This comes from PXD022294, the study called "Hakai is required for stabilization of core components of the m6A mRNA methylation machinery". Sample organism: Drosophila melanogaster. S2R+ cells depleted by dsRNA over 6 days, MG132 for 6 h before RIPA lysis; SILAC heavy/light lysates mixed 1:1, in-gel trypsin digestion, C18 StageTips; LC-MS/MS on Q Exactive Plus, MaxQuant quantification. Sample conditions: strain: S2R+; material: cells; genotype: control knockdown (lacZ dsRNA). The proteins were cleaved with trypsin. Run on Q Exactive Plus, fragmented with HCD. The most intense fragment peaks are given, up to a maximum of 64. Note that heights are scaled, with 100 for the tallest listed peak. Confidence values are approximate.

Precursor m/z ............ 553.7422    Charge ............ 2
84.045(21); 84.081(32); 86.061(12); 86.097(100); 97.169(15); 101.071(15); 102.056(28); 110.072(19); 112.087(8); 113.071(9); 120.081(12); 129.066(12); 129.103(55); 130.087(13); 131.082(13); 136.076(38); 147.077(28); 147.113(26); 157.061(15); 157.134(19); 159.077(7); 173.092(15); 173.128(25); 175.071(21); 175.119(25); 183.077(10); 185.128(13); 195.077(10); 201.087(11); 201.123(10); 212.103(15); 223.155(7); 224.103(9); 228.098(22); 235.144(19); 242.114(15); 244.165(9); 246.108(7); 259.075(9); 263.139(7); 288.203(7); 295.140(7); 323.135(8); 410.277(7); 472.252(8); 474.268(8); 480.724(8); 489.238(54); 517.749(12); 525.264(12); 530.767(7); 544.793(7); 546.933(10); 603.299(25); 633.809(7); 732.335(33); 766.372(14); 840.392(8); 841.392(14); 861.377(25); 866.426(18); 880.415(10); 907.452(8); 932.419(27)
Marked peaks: 175.119 y1 +R; 288.203 y2 +L; 732.335 y5 +EC[Nethylmaleimide]S; 861.377 y6 +E; 932.419 y7 +A; 175.071 b2 +SS; 246.108 b3 +A; 157.061 b2-H2O; 228.098 b3-H2O; 147.077 a2; 84.045 immonium E-H2O; 86.097 immonium L/I; 102.056 immonium E; 112.087 immonium R-NH3
Rank 1: SSAEEC[Nethylmaleimide]SLR
How sure: 0.99
Modified residues: N-ethylmaleimide on C6
Calculated monoisotopic mass: 1105.4710 Da
Explained intensity: 33%
Backbone bonds with an ion: 5 of 8
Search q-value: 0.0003
Precursor neutral mass: 1105.470 Da
Order not fixed by the main ion series: E5-S7